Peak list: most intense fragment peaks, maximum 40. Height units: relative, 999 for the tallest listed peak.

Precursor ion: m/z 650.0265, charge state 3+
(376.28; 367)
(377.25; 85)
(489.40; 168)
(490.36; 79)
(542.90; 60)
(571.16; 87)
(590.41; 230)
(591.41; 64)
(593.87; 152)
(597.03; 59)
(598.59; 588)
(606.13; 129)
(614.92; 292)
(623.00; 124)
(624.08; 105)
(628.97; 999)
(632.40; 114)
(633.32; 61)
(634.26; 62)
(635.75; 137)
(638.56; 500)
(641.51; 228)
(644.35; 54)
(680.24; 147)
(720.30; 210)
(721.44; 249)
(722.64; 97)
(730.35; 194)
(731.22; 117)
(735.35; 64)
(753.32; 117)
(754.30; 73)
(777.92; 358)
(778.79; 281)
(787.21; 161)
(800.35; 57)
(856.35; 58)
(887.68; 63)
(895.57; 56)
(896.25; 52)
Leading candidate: [TMT6plex]-M[Oxidation]PFVPTNYYTLK[TMT6plex] (0.99)
Calculated monoisotopic mass: 1947.0582 Da
Precursor error: -0.2 ppm
Backbone bonds with an ion: 5 of 11
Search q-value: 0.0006
From protein: Aminomethyltransferase, mitochondrial (AMT, P48728)
Location: 392-403
Protein's organism: Homo sapiens
Measured neutral mass: 1947.058 Da
Order taken from the database: M1-V4, P5-Y8
Assigned peaks:
376.28 y1 +K[TMT6plex]
489.40 y2 +L
590.41 y3 +T
614.92 y8 2+
720.30 b4
598.59 b8 2+
730.35 b10 2+ +YT
787.21 b11 2+ +L
721.44 b10-H2O 2+
591.41 y3 isotope

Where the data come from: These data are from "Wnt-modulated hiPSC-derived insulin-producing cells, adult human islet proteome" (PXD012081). The sample comes from Homo sapiens. Experimental condition: run type: fraction series; material: hiPSC-derived pancreatic endocrine cells and adult pancreatic islets (mixed in TMT pool); extract: basic pH reversed-phase peptide fraction. Protease used: trypsin. Recorded with CID fragmentation (instrument: Orbitrap Fusion). The fragment scans are low resolution (about ±0.5 m/z).